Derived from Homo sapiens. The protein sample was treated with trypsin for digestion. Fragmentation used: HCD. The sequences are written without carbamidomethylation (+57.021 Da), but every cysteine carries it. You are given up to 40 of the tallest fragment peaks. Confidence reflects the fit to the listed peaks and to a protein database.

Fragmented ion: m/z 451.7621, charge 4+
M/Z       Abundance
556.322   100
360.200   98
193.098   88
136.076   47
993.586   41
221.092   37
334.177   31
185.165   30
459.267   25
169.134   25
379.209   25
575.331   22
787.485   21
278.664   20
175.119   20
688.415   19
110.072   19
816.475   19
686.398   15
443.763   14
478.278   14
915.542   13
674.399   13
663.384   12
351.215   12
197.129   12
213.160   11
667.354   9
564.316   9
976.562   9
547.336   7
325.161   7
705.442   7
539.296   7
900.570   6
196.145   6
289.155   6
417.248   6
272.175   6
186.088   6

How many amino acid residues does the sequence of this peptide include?
Residue count: 17.

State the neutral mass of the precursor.
With 1.00728 as the proton mass, (m/z − 1.00728) × 4 = 1803.019 Da.

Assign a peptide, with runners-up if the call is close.
GYIVGAIHPVIQPVGQR
Estimated confidence: confident, 99%
Also possible: n/a

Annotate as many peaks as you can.
- 175.119: y1 +R
- 360.200: y3 +GQ
- 459.267: y4 +V
- 556.322: y5 +P
- 278.664: y5++
- 993.586: y9
- 686.398: y13++
- 221.092: b2 +GY
- 334.177: b3 +I
- 539.296: y5-NH3
- 667.354: y6-NH3
- 976.562: y9-NH3
- 193.098: a2
- 169.134: PV-CO internal
- 185.165: IV-CO internal
- 186.088: GQ internal
- 197.129: PV internal
- 213.160: IV internal
- 379.209: GAIH internal
- 110.072: Imm-H
- 136.076: Imm-Y

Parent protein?
Raftlin-2 (RFTN2, Q52LD8), residues 73 to 89.

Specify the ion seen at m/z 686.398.
The identity of the m/z 686.398 peak is y13++: the last 13 residues (GAIHPVIQPVGQR), charge 2+.